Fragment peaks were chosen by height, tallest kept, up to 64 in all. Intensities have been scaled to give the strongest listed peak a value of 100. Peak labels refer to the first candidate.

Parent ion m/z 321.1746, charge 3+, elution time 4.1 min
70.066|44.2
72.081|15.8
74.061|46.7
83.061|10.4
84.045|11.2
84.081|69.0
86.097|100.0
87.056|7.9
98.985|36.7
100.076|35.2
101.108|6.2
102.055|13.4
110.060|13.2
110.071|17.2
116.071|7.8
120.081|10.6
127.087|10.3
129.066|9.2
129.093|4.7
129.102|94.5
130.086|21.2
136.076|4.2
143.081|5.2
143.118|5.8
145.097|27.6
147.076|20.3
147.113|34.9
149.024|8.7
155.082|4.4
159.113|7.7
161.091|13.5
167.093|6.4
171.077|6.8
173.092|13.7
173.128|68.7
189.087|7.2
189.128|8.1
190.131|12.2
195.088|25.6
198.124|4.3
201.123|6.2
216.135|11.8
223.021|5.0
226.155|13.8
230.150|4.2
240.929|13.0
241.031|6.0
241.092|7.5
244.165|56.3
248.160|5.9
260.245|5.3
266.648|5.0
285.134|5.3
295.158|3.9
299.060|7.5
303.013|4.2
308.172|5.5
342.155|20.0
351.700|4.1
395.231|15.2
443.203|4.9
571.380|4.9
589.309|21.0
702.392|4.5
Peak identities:
- 86.10: imm L/I
- 129.10: y1-H2O
- 84.08: imm K-NH3
- 74.06: y1(2+)
- 147.11: y1
- 145.10: a2
- 130.09: y1-NH3
- 589.31: y5
- 342.16: int GHF
- 110.07: imm H
- 395.23: y3
- 173.09: b2
- 120.08: imm F
- 116.07: y2-NH3(2+)
- 101.11: imm K
- 248.16: y2
- 308.17: int LGH
- 266.65: y4(2+)
- 443.20: int GHFT
- 702.39: y6
- 155.08: b2-H2O
- 230.15: y2-H2O
- 351.70: y6(2+)
- 295.16: y5(2+)
Match: ATSLGHFTK
Confidence: secure
Lower-ranked matches: nothing close
Formula: C43H68N12O13
Error: -0.9 ppm
Explained intensity: 49%
Cleavages seen: 7 of 8
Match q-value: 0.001
Neutral mass: 960.502 Da
Residues whose order the peaks leave open: A1-T2

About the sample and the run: Sample: Homo sapiens. Immunopeptidomes of renal cell carcinoma tumours from 13 patients were profiled to find tumour-specific HLA class I ligands and neoantigens. Patient exome sequencing gave personalised protein databases. Peptides were identified by database search and de novo sequencing, and each tumour's peptides were fractionated and run as a fraction series. Sample details: material: kidney tumour tissue; clinical group: renal cell carcinoma; extract: HLA class I immunopeptides (W6/32 immunoprecipitation); fraction: 11. Data were acquired on peptides that had not been treated with a protease. Note that the instrument was Q Exactive HF.